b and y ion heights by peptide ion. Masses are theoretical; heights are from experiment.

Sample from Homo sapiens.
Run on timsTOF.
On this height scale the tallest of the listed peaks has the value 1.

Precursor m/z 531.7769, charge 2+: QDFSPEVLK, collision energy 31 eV
> 244.093 0.27 = b(2)
> 260.197 0.31 = y(2)
> 359.265 0.20 = y(3)
> 478.193 0.18 = b(4)
> 488.308 0.22 = y(4)
> 585.361 0.44 = y(5)
> 672.393 0.65 = y(6)
> 704.289 0.11 = b(6)
> 803.357 0.20 = b(7)
> 819.461 1.00 = y(7)
> 934.488 0.21 = y(8)

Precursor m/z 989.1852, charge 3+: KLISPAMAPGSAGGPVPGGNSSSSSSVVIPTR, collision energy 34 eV
> 355.270 0.20 = b(3)
> 373.219 0.38 = y(3)
> 442.302 0.31 = b(4)
> 486.303 0.49 = y(4)
> 585.372 0.11 = y(5)
> 610.392 0.16 = b(6)
> 619.832 0.36 = b(14)++
> 668.358 0.45 = b(15)++
> 717.892 0.30 = b(16)++
> 741.433 0.19 = b(7)
> 766.389 0.82 = y(16)++
> 771.472 0.21 = y(7)
> 812.470 0.46 = b(8)
> 864.450 0.54 = y(18)++
> 921.471 0.28 = y(20)++
> 967.494 0.44 = b(22)++
> 1011.010 0.44 = b(23)++
> 1053.576 0.30 = b(11)
> 1077.543 0.31 = y(24)++
> 1113.062 0.41 = y(25)++
> 1119.600 0.27 = y(11)
> 1124.613 0.25 = b(12)
> 1191.092 0.17 = b(27)++
> 1240.626 0.60 = b(28)++
> 1297.168 1.00 = b(29)++
> 1434.777 0.33 = b(16)
> 1531.771 0.30 = y(16)
> 1531.830 0.19 = b(17)

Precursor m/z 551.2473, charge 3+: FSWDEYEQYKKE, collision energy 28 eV
> 235.108 0.18 = b(2)
> 276.155 0.42 = y(2)
> 404.250 0.64 = y(3)
> 421.187 0.63 = b(3)
> 494.243 1.00 = y(7)++
> 558.764 0.46 = y(8)++
> 567.314 0.23 = y(4)
> 616.278 0.83 = y(9)++
> 695.372 0.17 = y(5)
> 709.317 0.62 = y(10)++
> 752.833 0.82 = y(11)++
> 752.841 0.35 = b(11)++
> 824.415 0.19 = y(6)
> 828.320 0.16 = b(6)
> 987.478 0.16 = y(7)
> 1116.521 0.36 = y(8)
> 1231.548 0.25 = y(9)

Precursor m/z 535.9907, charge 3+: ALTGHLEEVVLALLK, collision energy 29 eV
> 260.197 0.08 = y(2)
> 279.205 0.03 = y(5)++
> 297.174 0.03 = b(6)++
> 328.739 0.06 = y(6)++
> 343.198 0.04 = b(4)
> 361.695 0.08 = b(7)++
> 373.281 0.13 = y(3)
> 378.273 0.03 = y(7)++
> 426.217 0.05 = b(8)++
> 444.318 0.34 = y(4)
> 475.751 0.05 = b(9)++
> 480.257 0.08 = b(5)
> 507.316 0.02 = y(9)++
> 525.285 0.12 = b(10)++
> 557.402 0.62 = y(5)
> 581.827 0.04 = b(11)++
> 593.341 0.03 = b(6)
> 632.387 0.31 = y(11)++
> 656.471 0.35 = y(6)
> 660.898 0.24 = y(12)++
> 711.422 1.00 = y(13)++
> 722.383 0.14 = b(7)
> 755.539 0.12 = y(7)
> 767.964 0.17 = y(14)++
> 851.426 0.36 = b(8)
> 884.582 0.11 = y(8)
> 950.494 0.22 = b(9)
> 1013.624 0.05 = y(9)
> 1049.563 0.11 = b(10)
> 1126.708 0.16 = y(10)
> 1162.647 0.05 = b(11)
> 1233.684 0.02 = b(12)
> 1263.767 0.02 = y(11)

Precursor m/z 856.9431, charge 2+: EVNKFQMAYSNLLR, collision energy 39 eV
> 288.203 0.74 = y(2)
> 471.256 1.00 = b(4)
> 602.362 0.31 = y(5)
> 618.325 0.88 = b(5)
> 765.425 0.55 = y(6)
> 836.462 0.65 = y(7)
> 877.424 0.91 = b(7)
> 948.461 0.56 = b(8)
> 967.503 0.50 = y(8)
> 1095.562 0.54 = y(9)
> 1242.630 0.43 = y(10)
> 1538.767 0.33 = b(13)

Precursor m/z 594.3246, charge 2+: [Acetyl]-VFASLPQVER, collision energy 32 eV
> 289.155 1.00 = b(2)
> 304.162 0.75 = y(2)
> 360.192 0.61 = b(3)
> 447.224 0.38 = b(4)
> 531.289 0.48 = y(4)
> 628.341 0.85 = y(5)
> 741.425 0.43 = y(6)
> 785.419 0.40 = b(7)
> 828.457 0.99 = y(7)
> 899.495 0.43 = y(8)
> 1046.563 0.38 = y(9)

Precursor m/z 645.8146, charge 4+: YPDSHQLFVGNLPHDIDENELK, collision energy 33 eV
> 260.197 0.34 = y(2)
> 364.654 1.00 = b(6)++
> 376.150 0.59 = b(3)
> 389.239 0.46 = y(3)
> 421.196 0.57 = b(7)++
> 494.730 0.59 = b(8)++
> 503.282 0.49 = y(4)
> 556.765 0.51 = y(9)++
> 600.241 0.26 = b(5)
> 605.291 0.60 = y(10)++
> 632.325 0.24 = y(5)
> 728.300 0.22 = b(6)
> 747.352 0.26 = y(6)
> 747.365 0.67 = y(13)++
> 796.899 0.22 = y(14)++
> 841.384 0.24 = b(7)
> 860.436 0.91 = y(7)
> 860.908 0.42 = b(15)++
> 870.434 0.39 = y(15)++
> 926.976 0.59 = y(16)++
> 975.463 0.30 = y(8)
> 988.452 0.27 = b(8)
> 1096.506 0.18 = b(19)++
> 1112.522 0.51 = y(9)
> 1209.575 0.29 = y(10)
> 1258.585 0.22 = b(11)

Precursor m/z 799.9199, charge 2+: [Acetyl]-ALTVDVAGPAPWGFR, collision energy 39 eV
> 227.139 0.51 = b(2)
> 322.187 0.32 = y(2)
> 328.187 1.00 = b(3)
> 379.209 0.18 = y(3)
> 427.255 0.14 = b(4)
> 542.282 0.98 = b(5)
> 565.288 0.26 = y(4)
> 641.350 0.50 = b(6)
> 662.341 0.38 = y(5)
> 712.388 0.62 = b(7)
> 733.378 0.20 = y(6)
> 769.409 0.81 = b(8)
> 830.431 0.49 = y(7)
> 866.462 0.13 = b(9)
> 887.452 0.61 = y(8)
> 937.499 0.18 = b(10)
> 958.489 0.80 = y(9)
> 1057.558 0.14 = y(10)
> 1172.585 0.24 = y(11)
> 1271.653 0.42 = y(12)
> 1372.701 0.20 = y(13)

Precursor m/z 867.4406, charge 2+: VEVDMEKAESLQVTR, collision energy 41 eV
> 229.118 0.74 = b(2)
> 443.214 0.63 = b(4)
> 703.297 0.54 = b(6)
> 703.410 1.00 = y(6)
> 832.452 0.60 = y(7)
> 902.429 0.68 = b(8)
> 903.489 0.44 = y(8)
> 1031.584 0.50 = y(9)
> 1160.627 0.23 = y(10)
> 1231.588 0.38 = b(11)
> 1406.694 0.34 = y(12)

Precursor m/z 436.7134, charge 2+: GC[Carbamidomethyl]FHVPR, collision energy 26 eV
> 218.059 0.31 = b(2)
> 272.172 0.37 = y(2)
> 371.240 0.25 = y(3)
> 502.187 0.20 = b(4)
> 508.299 1.00 = y(4)
> 601.255 0.16 = b(5)
> 655.367 0.53 = y(5)